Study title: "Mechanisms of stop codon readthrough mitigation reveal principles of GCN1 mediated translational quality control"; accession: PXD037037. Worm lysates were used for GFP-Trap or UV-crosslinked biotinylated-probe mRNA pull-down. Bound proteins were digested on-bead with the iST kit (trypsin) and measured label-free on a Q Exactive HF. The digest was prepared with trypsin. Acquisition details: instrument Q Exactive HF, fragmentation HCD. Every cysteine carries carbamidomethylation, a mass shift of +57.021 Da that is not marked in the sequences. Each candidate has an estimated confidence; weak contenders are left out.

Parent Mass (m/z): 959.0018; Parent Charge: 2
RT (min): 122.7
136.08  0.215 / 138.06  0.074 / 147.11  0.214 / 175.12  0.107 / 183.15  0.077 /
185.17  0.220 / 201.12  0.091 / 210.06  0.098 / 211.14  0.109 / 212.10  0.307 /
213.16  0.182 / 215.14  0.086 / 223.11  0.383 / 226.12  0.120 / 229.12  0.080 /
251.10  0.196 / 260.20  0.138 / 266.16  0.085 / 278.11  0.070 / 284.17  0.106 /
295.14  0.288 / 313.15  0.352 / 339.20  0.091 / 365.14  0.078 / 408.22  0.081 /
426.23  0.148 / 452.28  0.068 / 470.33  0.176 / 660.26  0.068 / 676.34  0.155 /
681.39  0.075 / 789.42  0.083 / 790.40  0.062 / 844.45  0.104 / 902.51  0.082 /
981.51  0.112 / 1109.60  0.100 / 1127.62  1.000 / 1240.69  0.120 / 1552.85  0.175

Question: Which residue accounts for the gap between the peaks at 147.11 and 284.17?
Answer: The match is histidine (H): gap 137.06, residue mass 137.06.

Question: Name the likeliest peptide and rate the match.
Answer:
1. SYNPNTLPQLLTQYHK | confident, 99%

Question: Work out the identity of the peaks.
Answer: y1 at 147.11 | y2 at 284.17 | y5 at 676.34 | y6 at 789.42 | y7 at 902.51 | y9 at 1127.62 | y10 at 1240.69 | y13 at 1552.85 | b2 at 251.10 | b3 at 365.14 | y2-H2O at 266.16 | y9-H2O at 1109.60 | b6-NH3 at 660.26 | a2 at 223.11 | internal LP-CO at 183.15 | internal LP at 211.14 | internal NP at 212.10 | internal TL at 215.14 | internal PQ at 226.12 | internal YN at 278.11 | internal PNT-H2O at 295.14 | internal PNT at 313.15 | internal LPQ at 339.20 | internal PNTL at 426.23 | internal LPQL at 452.28 | internal PQLLTQ at 681.39 | Y immonium at 136.08

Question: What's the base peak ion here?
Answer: m/z 1127.62 = y9; the last 9 residues (PQLLTQYHK), charge 1+.

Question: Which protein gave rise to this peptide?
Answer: Peptidase_M13_N domain-containing protein (nep-17, O45569, Caenorhabditis elegans), residues 342 to 357.

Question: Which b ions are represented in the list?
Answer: b2 and b3.